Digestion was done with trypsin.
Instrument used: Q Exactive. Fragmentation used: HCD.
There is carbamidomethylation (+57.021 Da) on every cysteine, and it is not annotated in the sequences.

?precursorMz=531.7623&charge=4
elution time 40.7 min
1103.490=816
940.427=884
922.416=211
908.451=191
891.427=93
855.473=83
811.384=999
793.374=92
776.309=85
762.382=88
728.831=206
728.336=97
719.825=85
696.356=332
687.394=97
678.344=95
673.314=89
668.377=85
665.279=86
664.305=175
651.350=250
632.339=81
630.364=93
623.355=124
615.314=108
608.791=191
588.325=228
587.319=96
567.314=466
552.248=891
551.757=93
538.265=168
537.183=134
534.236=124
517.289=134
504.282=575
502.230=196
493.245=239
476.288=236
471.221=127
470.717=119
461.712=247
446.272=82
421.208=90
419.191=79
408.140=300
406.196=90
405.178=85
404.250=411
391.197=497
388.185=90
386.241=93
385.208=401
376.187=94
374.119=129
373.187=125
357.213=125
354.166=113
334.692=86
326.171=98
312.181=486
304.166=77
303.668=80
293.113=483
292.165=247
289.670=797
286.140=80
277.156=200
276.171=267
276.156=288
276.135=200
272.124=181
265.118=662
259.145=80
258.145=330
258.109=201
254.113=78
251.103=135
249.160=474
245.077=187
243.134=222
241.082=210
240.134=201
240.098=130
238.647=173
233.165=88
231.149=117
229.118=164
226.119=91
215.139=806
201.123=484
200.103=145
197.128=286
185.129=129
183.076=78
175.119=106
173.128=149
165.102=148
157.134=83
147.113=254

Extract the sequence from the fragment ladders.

Precursor m/z 531.7623, charge 4+, neutral mass 2123.020 Da.

With water plus a proton (19.018) as the starting point, the y ladder from the C-terminus reads:
y1 147.113: +128.095 = K
y2 276.156: +129.043 = E
y3 404.250: +128.094 = K
y4 567.314: +163.064 = Y
y5 696.356: +129.042 = E
y6 811.384: +115.028 = possibly D
y7 940.427: +129.043 = E
y8 1103.490: +163.063 = Y
Remaining mass between the last y ion and MH+: 1020.54 = an unassigned stretch

b series (read from the N-terminus; start 1.007, a proton):
b2 276.171: +275.164 = possibly F + K (order not shown)
b3 391.197: +115.026 = D
b4 504.282: +113.085 = L/I
b5 651.350: +147.068 = F
b7 908.451: +257.101 = possibly A + W, or C(+57.02) + P, or E + Q (order not shown)

Between the cleavages of b 908.451 and y 1103.490, by the precursor mass: 113.09 = L/I

These steps get as far as [gap 275.164]DLF[gap 257.101]LYE[gap 115.028]EYKEK, leaving the gaps open. Each L may be isoleucine.

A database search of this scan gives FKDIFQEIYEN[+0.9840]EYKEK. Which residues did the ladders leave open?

FK weighs 275.163, for the gap of 275.164.
QE weighs 257.101, for the gap of 257.101.
N[+0.9840] weighs 115.027, for the gap of 115.028.
Peptide mass: 2123.010 Da (calculated).

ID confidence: high
Peak assignments:
147.113 y1
201.123 internal-DI-CO
215.139 internal-EI-CO
229.118 internal-DI
240.098 internal-QE-H2O
243.134 internal-EI
245.077 internal-EN[+0.9840]
249.160 internal-IY-CO
258.109 internal-QE
258.145 y2-H2O
259.145 b2-NH3
265.118 internal-YE-CO
276.135 internal-FQ
276.156 y2
276.171 b2
277.156 internal-IY
292.165 internal-YK
293.113 internal-YE
357.213 internal-KDI
373.187 b3-H2O
374.119 internal-EN[+0.9840]E
376.187 internal-DIF
386.241 y3-H2O
391.197 b3
404.250 y3
405.178 internal-FQE
406.196 y6^2
408.140 internal-YEN[+0.9840]
421.208 internal-EYK
461.712 y7-H2O^2
470.717 y7^2
471.221 y7^2 M+1
476.288 a4
504.282 b4
537.183 internal-YEN[+0.9840]E
552.248 y8^2
567.314 y4
608.791 y9^2
623.355 a5
651.350 b5
664.305 y10-H2O^2
673.314 y10^2
678.344 y5-H2O
696.356 y5
728.336 y11-H2O^2
728.831 y11-NH3^2
762.382 b6-NH3
793.374 y6-H2O
811.384 y6
891.427 b7-NH3
908.451 b7
922.416 y7-H2O
940.427 y7
1103.490 y8